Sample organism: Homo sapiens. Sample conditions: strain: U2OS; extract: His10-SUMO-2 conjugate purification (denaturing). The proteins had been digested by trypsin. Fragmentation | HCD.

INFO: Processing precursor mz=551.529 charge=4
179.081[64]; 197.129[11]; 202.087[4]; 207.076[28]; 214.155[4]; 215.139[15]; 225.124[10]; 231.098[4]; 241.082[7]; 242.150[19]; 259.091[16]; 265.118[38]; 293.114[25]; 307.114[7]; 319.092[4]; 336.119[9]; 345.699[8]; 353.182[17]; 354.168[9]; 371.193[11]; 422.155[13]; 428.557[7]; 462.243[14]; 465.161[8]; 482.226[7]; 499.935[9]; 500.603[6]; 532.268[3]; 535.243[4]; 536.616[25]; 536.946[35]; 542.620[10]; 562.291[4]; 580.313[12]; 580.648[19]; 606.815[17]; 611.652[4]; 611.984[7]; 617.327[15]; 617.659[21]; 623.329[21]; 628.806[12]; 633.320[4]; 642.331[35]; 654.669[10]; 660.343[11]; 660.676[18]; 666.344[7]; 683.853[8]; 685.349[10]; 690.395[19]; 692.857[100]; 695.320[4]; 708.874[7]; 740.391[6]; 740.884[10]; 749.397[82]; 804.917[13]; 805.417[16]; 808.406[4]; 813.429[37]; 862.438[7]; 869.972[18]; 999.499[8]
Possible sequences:
1. [+43.0058]-YEELQITAGRHGDSVRNSK (confidence 0.99)
Theoretical neutral mass: 2202.0778 Da
Matched intensity: 68%
Source protein: Keratin, type II cytoskeletal 1 (KRT1, P04264)
Location: 377-395
Protein's organism: Homo sapiens
Order not shown by the fragments: G9-R10, S14-K19
Assigned peaks: 179.081 a(1), 197.129 IT-H2O internal, 207.076 b(1), 214.155 LQ-CO internal, 215.139 IT internal, 231.098 EE-CO internal, 241.082 EE-H2O internal, 242.150 LQ internal, 259.091 EE internal, 336.119 b(2), 345.699 y(6)^2, 353.182 ELQ-H2O internal, 371.193 ELQ internal, 428.557 y(12)^3, 462.243 y(13)^3, 465.161 b(3), 499.935 y(14)^3, 542.620 y(15)^3, 580.313 y(16)^3, 580.648 y(16)^3 iso1, 606.815 y(11)^2, 623.329 y(17)^3, 642.331 y(12)^2, 666.344 y(18)^3, 683.853 y(13)-H2O^2, 690.395 y(6), 692.857 y(13)^2, 740.391 y(14)-H2O^2, 740.884 y(14)-NH3^2, 749.397 y(14)^2, 804.917 y(15)-NH3^2, 805.417 y(7), 813.429 y(15)^2, 862.438 y(8), 869.972 y(16)^2, 999.499 y(9)